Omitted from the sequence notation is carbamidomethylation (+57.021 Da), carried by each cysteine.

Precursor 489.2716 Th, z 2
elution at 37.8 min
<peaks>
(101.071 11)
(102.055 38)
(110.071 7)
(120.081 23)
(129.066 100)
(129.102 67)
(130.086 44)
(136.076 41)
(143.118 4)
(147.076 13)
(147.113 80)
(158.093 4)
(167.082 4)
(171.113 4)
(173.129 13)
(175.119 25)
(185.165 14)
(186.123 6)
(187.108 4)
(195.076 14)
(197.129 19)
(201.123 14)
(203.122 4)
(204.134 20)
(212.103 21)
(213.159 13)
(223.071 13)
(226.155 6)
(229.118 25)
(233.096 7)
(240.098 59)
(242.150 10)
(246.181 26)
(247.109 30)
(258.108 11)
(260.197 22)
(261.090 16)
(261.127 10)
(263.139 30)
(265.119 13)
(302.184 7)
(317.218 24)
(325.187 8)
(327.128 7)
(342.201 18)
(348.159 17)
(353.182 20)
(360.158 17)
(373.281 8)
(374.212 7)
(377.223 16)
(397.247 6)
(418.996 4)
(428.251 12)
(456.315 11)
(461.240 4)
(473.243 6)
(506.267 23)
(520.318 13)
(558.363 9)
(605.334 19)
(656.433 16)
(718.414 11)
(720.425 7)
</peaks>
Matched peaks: 147.113: y1, 260.197: y2, 373.281: y3, 520.318: y4, 720.425: y6, 258.108: b2, 129.102: y1-H2O, 130.086: y1-NH3, 456.315: y4-CH4SO, 656.433: y6-CH4SO, 240.098: b2-H2O, 327.128: b3-H2O, 102.055: a1, 348.159: int(SIM[Oxidation]), 374.212: int(IM[Oxidation]L), 461.240: int(SIM[Oxidation]L), 101.071: imm(Q)
Proposed sequence: EQSIM[Oxidation]LLK (99%)
Molecular formula: C42H76N10O14S; Monoisotopic mass: 976.5263 Da; Cleavages seen: 5 of 7; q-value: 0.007; Protein: Clathrin heavy chain (CHC, B7G4Y3); Location: 649-656; Organism: Phaeodactylum tricornutum; Observed mass: 976.529 Da

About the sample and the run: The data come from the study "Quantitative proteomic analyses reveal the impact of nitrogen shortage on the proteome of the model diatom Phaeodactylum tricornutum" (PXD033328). Taxon: Phaeodactylum tricornutum. Sample conditions: strain: Pt1 CCMP2561; material: cells; time: 7 days. Digest: trypsin. The measurements used Q Exactive HF as the mass spectrometer and HCD for fragmentation.